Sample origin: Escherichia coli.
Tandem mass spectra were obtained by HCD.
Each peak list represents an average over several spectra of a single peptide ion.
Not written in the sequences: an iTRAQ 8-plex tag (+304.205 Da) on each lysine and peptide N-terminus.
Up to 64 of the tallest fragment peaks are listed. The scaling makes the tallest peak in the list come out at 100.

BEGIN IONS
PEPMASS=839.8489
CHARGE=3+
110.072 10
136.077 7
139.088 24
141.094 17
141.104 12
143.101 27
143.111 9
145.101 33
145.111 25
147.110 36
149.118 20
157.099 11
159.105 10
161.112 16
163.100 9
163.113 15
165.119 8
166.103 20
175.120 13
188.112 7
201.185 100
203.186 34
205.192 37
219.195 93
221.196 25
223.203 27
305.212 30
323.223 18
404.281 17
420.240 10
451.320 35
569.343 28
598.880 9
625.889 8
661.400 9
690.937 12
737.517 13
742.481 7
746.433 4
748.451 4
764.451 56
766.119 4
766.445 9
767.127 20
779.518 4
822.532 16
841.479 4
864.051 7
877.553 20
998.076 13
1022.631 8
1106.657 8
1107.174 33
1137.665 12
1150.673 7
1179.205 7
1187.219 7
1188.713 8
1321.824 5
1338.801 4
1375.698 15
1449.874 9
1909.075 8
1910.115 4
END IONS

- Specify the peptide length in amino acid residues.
  The peptide has 12 residues.

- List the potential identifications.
  KGLDDLAKPSEK (confidence 0.99)

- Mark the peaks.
  305.212 is tag ion, 451.320 is y1, 569.343 is b5²⁺, 598.880 is y5²⁺, 625.889 is b6²⁺, 661.400 is b7²⁺, 690.937 is y7²⁺, 737.517 is b1, 746.433 is y4-H2O, 748.451 is y8²⁺, 764.451 is y4, 877.553 is b8²⁺, 1022.631 is b4, 1137.665 is b5, 1321.824 is b7

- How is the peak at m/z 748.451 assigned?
  The peak at m/z 748.451 is y8²⁺: the last 8 residues (DLAKPSEK), charge 2+.

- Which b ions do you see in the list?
  b1, b4, b5, b6, b7 and b8.

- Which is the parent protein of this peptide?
  Pyruvate dehydrogenase [ubiquinone] (poxB, P07003), residues 344 to 355.

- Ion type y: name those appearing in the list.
  y1, y4, y5, y7 and y8.